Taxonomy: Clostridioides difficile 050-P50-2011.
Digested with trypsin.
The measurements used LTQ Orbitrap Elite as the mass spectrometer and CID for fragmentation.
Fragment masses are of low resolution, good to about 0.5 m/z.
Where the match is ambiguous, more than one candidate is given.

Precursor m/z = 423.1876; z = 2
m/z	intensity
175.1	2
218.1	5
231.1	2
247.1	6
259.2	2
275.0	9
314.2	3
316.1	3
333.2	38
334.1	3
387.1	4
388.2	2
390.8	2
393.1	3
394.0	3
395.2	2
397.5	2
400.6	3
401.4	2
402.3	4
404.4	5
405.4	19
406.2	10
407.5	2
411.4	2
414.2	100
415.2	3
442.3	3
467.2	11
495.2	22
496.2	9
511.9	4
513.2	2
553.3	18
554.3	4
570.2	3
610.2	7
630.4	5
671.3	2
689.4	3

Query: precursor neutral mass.
It comes to 844.361 Da, via (m/z − 1.00728) × 2.

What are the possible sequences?
EYGYDAK (prob. 98%)

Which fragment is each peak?
y2	218.1
b2-H2O	275.0
y3-NH3	316.1
y3	333.2
parent-H2O++	414.2
b4-H2O	495.2
b4	513.2
y5	553.3
y5 iso1	554.3
b5-H2O	610.2
a6	671.3